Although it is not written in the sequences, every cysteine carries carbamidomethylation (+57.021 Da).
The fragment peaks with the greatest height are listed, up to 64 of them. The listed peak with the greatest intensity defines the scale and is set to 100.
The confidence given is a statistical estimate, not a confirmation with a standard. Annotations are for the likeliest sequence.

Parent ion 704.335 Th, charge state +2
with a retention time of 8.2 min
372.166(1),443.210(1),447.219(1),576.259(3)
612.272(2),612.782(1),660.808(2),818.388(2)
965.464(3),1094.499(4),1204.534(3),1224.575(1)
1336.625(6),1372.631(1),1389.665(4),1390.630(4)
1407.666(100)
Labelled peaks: no assignments
Proposed sequence: unassigned
Measured neutral mass: 1406.655 Da

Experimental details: Digestion was done with trypsin.